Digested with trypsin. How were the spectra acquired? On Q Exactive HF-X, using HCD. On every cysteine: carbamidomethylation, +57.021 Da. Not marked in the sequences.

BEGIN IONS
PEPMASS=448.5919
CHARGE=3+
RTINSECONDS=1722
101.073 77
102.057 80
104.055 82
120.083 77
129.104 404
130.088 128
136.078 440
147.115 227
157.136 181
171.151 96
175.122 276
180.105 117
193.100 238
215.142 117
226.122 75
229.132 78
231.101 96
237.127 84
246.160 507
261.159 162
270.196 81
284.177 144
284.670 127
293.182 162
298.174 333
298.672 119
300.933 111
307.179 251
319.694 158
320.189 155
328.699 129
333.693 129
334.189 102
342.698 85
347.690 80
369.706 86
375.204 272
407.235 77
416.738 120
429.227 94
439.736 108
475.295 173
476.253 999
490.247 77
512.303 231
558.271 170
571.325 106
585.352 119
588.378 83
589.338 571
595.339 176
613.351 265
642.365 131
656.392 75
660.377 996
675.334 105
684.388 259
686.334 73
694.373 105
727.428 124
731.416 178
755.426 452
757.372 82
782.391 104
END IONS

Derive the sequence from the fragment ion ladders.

The precursor appears at m/z 448.5919 with charge 3+; its neutral mass is 1342.754 Da.

The y series goes from the C-terminus, and its starting value is water plus a proton (19.018):
y1 175.122: +156.104 = R
y2 246.160: +71.038 = A
y3 375.204: +129.044 = E
y4 476.253: +101.049 = T
y5 589.338: +113.085 = L/I
y6 660.377: +71.039 = A
y7 731.416: +71.039 = A
Gap from the last y ion to MH+: 612.35 = unidentified residues

The b series is read from the N-terminus and starts from a proton (1.007):
b2 270.196: +269.189 = maybe L/I + R; order not shown
b4 512.303: +242.107 = maybe E + L/I, or N + Q; order not shown
b5 613.351: +101.048 = T
b6 684.388: +71.037 = A
b7 755.426: +71.038 = A

These steps get as far as (269.189 Da)(242.107 Da)TAALTEAR, leaving the gaps open. L is written for L/I.

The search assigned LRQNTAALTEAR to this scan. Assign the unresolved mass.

LR accounts for the 269.189 gap (calc. 269.185).
QN accounts for the 242.107 gap (calc. 242.102).
The whole peptide comes to 1342.732 Da, against 1342.754 measured.

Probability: 99%
Peak identities:
y4	476.253
y6	660.377
y5	589.338
y2	246.160
b7	755.426
b5-H2O^2+	298.174
y1	175.122
y3	375.204
b5	613.351
b6	684.388
b5^2+	307.179
b4	512.303
y7	731.416
b5-H2O	595.339
y6-H2O	642.365
b6-H2O^2+	333.693
a7	727.428
y8^2+	416.738
a5	585.352
LT internal	215.142
y5-H2O	571.325
b6-NH3^2+	334.189
TE internal	231.101
b7-NH3^2+	369.706
b6^2+	342.698
b2	270.196
imm(E)	102.057
y2-NH3	229.132
imm(Q)	101.073
a6	656.392